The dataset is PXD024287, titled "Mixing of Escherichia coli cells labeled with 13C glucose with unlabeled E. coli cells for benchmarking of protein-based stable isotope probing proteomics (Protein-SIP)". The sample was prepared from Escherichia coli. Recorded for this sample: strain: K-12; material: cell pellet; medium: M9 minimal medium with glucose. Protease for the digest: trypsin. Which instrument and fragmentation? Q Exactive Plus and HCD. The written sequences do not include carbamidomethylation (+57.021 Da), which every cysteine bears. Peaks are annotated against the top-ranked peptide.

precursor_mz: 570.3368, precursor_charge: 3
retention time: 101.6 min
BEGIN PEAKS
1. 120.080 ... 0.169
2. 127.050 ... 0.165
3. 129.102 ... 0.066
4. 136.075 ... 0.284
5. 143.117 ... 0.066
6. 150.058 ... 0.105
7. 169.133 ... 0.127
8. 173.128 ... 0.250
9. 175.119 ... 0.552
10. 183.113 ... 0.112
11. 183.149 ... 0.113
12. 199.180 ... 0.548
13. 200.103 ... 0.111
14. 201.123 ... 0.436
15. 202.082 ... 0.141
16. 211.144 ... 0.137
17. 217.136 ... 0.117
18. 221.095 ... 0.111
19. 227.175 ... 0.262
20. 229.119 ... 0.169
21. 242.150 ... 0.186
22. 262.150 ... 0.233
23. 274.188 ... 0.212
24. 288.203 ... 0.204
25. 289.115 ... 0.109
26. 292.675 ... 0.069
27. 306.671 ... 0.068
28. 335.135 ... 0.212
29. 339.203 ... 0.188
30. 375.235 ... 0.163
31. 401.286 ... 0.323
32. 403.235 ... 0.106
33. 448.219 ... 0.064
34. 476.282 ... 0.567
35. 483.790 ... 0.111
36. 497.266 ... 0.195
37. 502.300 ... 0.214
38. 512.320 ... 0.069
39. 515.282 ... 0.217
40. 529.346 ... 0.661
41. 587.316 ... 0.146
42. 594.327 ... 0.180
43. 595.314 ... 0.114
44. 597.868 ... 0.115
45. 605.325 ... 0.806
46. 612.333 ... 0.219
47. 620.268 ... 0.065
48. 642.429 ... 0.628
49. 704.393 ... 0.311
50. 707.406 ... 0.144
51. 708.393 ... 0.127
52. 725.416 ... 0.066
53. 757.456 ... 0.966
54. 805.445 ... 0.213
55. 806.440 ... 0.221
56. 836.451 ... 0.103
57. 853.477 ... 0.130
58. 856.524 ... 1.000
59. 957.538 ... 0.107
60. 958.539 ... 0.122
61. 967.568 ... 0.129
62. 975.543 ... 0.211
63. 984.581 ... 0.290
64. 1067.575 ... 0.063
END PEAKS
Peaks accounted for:
173.128: int LS-28
175.119: y1
183.113: int LS-18
183.149: int PL-28
199.180: a2
201.123: int LS
202.082: int SN
211.144: int PL
227.175: b2
229.119: int DI
242.150: int LQ
288.203: y2
289.115: int SNS
339.203: int PLQ
401.286: y3
483.790: y8-18^2
497.266: b5-18
512.320: y4-17
515.282: b5
529.346: y4
594.327: b6-18
595.314: b6-17
597.868: y10^2
612.333: b6
642.429: y5
707.406: b7-18
708.393: b7-17
725.416: b7
757.456: y6
836.451: b8-17
853.477: b8
856.524: y7
984.581: y8
1067.575: b10
Best hit: LLSNSPLQVDIQLLR
Probability: 99%
Mods: none; Theoretical neutral mass: 1707.9883 Da; Precursor mass error: +0.1 ppm; Explained intensity: 62%; Bonds covered: 11 of 14; From protein: Homoserine O-succinyltransferase (metAS, Q8X610); Organism: Escherichia coli; Precursor neutral mass: 1707.989 Da
Likely also present: GDIGNYLGLTVETISR (3+, m/z 569.97): y2 262.150, y3 375.235, y4 476.282, y5 605.325, b6 620.268, y6 704.393, y7 805.445, y9 975.543